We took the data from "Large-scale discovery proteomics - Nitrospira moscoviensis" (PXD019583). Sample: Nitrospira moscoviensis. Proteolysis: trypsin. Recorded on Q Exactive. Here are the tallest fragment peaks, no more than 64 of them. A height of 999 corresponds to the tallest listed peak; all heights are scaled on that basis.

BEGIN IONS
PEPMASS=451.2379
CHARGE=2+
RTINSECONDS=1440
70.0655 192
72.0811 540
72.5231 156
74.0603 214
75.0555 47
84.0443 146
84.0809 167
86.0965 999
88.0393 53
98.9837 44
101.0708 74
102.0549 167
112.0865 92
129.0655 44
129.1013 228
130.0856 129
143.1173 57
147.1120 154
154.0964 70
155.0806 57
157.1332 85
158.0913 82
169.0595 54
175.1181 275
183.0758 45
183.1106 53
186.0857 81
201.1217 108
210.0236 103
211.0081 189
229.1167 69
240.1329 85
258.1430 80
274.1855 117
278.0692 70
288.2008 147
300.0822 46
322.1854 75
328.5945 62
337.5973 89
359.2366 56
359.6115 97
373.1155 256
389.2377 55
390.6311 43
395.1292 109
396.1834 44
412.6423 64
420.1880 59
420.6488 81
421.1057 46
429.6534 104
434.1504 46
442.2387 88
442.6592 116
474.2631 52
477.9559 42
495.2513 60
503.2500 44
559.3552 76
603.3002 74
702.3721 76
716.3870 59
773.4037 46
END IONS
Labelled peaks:
y1 175.1181
y2 288.2008
y3 359.2366
y4 474.2631
y5 603.3002
y6 702.3721
y7 773.4037
y1-17 158.0913
b2-17 183.0758
a1 101.0708
immonium V 72.0811
immonium E-18 84.0443
immonium L/I 86.0965
immonium D 88.0393
immonium E 102.0549
immonium R-17 112.0865
Peptide matches:
  QAVEDALR	0.80
  GAAVDDVVR	0.20
Another sequence also explains some of the peaks.
Precursor neutral mass: 900.461 Da